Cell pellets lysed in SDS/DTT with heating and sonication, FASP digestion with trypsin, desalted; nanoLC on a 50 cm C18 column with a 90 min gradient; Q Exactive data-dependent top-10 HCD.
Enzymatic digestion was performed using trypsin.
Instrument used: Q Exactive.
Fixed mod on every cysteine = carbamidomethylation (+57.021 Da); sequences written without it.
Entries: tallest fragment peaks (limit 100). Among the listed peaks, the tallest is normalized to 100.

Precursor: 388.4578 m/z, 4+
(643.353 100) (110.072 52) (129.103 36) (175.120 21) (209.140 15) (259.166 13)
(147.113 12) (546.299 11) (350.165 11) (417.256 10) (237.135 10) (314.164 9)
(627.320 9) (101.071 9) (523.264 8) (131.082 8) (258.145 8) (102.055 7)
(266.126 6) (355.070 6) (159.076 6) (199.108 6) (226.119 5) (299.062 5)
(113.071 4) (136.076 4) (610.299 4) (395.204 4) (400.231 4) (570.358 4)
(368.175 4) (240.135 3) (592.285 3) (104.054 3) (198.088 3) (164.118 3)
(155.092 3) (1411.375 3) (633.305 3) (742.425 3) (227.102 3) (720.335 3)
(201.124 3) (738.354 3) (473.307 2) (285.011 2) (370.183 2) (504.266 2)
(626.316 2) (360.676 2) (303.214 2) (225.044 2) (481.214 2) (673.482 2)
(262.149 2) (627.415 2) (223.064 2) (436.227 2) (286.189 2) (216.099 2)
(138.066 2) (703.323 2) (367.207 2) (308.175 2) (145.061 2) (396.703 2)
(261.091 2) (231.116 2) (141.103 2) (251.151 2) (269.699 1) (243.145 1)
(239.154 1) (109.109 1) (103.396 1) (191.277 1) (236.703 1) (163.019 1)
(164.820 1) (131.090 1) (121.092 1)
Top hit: ASGIHQSQVPENKR [99%]
Mods: none
Monoisotopic mass: 1549.7961 Da
Precursor error: +3.9 ppm
Intensity explained: 54%
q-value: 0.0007
Stretches of unproven order: A1-S2, I4-Q8
Labelled peaks:
175.120,y(1)
303.214,y(2)
417.256,y(3)
546.299,y(4)
643.353,y(5)
742.425,y(6)
159.076,b(2)
216.099,b(3)
286.189,y(2)-17
400.231,y(3)-17
198.088,b(3)-18
131.082,a(2)
145.061,int SG
199.108,int PE-28
227.102,int PE
240.135,int SGI-18
243.145,int NK
251.151,int IH
258.145,int SGI
266.126,int HQ
395.204,int SGIH
436.227,int GIHQ
481.214,int HQSQ
101.071,immonium Q
102.055,immonium E
110.072,immonium H